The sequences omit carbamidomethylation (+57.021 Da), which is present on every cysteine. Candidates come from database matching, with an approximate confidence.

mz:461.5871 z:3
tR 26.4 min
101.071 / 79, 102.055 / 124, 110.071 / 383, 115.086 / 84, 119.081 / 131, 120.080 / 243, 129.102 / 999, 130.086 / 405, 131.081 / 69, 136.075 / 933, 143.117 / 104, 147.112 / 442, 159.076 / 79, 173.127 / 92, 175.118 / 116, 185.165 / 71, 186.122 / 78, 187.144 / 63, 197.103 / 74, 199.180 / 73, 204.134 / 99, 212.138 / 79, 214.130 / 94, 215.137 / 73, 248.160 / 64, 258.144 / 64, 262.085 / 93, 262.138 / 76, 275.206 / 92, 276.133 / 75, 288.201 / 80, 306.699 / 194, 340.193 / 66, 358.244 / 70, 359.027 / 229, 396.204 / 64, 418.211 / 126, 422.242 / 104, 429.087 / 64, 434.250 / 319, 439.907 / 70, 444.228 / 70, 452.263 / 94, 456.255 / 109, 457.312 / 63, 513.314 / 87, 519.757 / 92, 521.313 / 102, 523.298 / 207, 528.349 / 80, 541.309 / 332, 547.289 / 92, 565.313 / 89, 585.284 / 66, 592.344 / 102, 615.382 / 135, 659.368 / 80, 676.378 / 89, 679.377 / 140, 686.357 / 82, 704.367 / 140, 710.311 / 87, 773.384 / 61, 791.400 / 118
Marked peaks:
y1: 147.11
y2: 275.21
y3: 422.24
y4: 521.31
y5: 592.34
y6: 679.38
y6++: 340.19
b5: 541.31
b6: 704.37
b7: 791.40
b7++: 396.20
y1-H2O: 129.10
y1-NH3: 130.09
y3-CH4SO: 358.24
y4-CH4SO: 457.31
y5-CH4SO: 528.35
y6-CH4SO: 615.38
b4-H2O: 452.26
b5-H2O: 523.30
b6-H2O: 686.36
b7-H2O: 773.38
a1: 102.06
a2: 215.14
a5: 513.31
a6: 676.38
SAV internal: 258.14
Y immonium: 136.08
First choice: EIRAAYSAVM(ox)KK - confident
Mods: oxidation on M10; Chemical formula: C60H103N17O18S; Backbone bonds with an ion: 7 of 11; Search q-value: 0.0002; Observed mass: 1381.739 Da

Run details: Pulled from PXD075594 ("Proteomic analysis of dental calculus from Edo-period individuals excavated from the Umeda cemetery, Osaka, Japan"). Sample details: organism: Homo sapiens; material: dental calculus (archaeological). For digestion, trypsin was used. Setup: Q Exactive Plus, HCD.